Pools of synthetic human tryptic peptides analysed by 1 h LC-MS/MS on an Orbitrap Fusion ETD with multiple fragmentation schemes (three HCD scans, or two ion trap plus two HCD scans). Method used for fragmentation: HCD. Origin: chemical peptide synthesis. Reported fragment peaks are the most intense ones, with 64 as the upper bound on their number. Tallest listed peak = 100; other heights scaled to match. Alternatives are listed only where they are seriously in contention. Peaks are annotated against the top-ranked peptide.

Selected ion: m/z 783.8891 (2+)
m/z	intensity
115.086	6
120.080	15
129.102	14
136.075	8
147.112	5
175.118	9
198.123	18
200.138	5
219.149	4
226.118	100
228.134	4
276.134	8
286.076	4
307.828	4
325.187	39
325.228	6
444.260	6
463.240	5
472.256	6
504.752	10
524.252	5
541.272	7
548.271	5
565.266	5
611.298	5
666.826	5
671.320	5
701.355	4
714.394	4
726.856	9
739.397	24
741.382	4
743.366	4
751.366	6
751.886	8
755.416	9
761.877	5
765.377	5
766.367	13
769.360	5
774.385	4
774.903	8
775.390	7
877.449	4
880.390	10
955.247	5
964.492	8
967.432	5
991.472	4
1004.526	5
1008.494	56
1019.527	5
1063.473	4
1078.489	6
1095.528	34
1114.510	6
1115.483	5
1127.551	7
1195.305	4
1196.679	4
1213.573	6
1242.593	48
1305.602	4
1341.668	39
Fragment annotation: immonium F at 120.08, y1-18 at 129.10, immonium Y at 136.08, y1 at 147.11, a2 at 198.12, QV-28 internal at 200.14, b2 at 226.12, QV internal at 228.13, b3 at 325.19, a4 at 444.26, y3 at 463.24, b4 at 472.26, y8(2+) at 504.75, b5-18 at 541.27, y9(2+) at 548.27, y12-17(2+) at 726.86, y5 at 739.40, parent-17(2+) at 775.39, y8 at 1008.49, y9-17 at 1078.49, y9 at 1095.53, y10 at 1242.59, y11 at 1341.67
Putative peptide: PQVFSPGDYIC[Carbamidomethyl]RK (0.99)
Modifications: carbamidomethylation on C11
Monoisotopic mass: 1565.7660 Da
Share of listed intensity explained: 67%